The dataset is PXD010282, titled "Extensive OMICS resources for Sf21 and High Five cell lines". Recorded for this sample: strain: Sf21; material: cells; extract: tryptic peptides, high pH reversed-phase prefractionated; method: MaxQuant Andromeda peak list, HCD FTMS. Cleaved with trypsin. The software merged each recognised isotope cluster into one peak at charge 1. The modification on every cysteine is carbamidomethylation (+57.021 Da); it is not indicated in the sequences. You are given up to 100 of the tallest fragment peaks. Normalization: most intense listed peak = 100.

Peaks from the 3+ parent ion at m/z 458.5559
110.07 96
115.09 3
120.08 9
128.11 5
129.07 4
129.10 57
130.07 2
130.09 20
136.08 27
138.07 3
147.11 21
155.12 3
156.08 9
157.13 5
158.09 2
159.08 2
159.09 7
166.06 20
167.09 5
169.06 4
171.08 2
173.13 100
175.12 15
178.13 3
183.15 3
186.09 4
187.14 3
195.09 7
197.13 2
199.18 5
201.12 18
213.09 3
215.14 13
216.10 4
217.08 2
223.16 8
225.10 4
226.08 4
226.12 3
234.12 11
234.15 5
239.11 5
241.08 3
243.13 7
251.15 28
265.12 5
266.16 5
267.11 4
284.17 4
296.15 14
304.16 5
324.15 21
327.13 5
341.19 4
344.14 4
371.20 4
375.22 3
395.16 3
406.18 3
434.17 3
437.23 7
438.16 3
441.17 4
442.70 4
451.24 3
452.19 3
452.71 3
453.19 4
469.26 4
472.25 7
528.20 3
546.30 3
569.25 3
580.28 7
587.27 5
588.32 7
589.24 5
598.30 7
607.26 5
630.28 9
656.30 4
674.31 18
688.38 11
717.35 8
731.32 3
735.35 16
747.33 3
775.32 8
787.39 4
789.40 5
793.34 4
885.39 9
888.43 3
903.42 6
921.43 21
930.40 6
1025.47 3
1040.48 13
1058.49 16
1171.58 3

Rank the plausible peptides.
LEENTLSDTHSK
Confidence: 99%
Competing matches: nothing close

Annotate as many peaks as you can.
y1 at 147.11, y2 at 234.15, y3 at 371.20, y4 at 472.25, y6 at 674.31, b2 at 243.13, b5 at 587.27, y1-18 at 129.10, y1-17 at 130.09, y6-18 at 656.30, b5-18 at 569.25, b8-17 at 885.39, a2 at 215.14, immonium H at 110.07

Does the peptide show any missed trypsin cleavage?
No missed cleavages.